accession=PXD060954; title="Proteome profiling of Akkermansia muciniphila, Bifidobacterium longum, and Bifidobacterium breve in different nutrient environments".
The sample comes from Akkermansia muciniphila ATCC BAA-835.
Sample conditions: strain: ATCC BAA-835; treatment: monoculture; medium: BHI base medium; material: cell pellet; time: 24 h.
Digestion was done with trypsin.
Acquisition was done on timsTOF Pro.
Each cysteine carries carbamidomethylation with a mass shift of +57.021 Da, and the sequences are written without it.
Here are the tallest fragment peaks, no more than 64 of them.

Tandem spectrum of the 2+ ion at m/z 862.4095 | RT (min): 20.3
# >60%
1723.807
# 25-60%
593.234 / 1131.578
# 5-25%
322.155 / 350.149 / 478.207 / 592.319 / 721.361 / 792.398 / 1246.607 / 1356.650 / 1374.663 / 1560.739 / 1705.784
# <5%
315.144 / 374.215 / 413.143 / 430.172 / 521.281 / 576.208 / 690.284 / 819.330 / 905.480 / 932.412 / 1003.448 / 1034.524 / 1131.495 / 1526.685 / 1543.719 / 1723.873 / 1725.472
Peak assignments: 315.144 internal WQ, 322.155 a_2, 350.149 b_2, 374.215 y_3, 430.172 internal WQD, 478.207 b_3, 521.281 y_4, 576.208 b_4-NH3, 592.319 y_5, 593.234 b_4, 690.284 b_5, 721.361 y_6, 792.398 y_7, 819.330 b_6, 905.480 y_8, 932.412 b_7, 1003.448 b_8, 1034.524 y_9, 1131.578 y_10, 1246.607 y_11, 1356.650 y_12-H2O, 1374.663 y_12, 1543.719 y_13-NH3, 1560.739 y_13, 1723.807 precursor
Rank 1: YWQDPELAEAFQAR [99%]
Modifications: none
Chemical formula: C79H110N20O24
Error: +2.5 ppm
Share of listed intensity explained: 94%
Bonds covered: 11 of 13
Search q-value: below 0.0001
Protein: Alpha-glucan phosphorylase (Amuc_0235, B2UMC9)
Residues: 304-317